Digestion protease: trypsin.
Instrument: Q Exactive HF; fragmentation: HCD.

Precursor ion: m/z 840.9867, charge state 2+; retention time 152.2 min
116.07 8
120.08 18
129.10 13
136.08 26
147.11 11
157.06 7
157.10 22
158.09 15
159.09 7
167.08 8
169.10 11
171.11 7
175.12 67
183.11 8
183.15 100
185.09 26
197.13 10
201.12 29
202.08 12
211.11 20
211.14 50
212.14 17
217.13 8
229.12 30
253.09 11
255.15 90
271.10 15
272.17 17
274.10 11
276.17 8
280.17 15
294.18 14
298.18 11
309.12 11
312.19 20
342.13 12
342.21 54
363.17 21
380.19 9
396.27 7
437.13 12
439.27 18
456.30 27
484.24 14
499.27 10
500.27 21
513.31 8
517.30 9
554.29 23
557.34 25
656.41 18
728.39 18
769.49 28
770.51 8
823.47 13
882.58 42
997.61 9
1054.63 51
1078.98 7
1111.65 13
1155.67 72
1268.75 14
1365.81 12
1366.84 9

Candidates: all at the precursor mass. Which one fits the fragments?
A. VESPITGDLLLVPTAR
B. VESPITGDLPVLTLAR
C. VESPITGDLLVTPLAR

Which one? C, VESPITGDLLVTPLAR.

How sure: confident
Labelled peaks: 158.09: y1-NH3, 175.12: y1, 201.12: a2, 211.11: b2-H2O, 229.12: b2, 274.10: internal TGD, 280.17: internal SPI-H2O, 294.18: internal PIT-H2O, 298.18: internal SPI, 312.19: internal PIT, 439.27: y4-NH3, 456.30: y4, 484.24: internal PITGD, 557.34: y5, 656.41: y6, 769.49: y7, 882.58: y8, 997.61: y9, 1054.63: y10, 1155.67: y11, 1268.75: y12, 1365.81: y13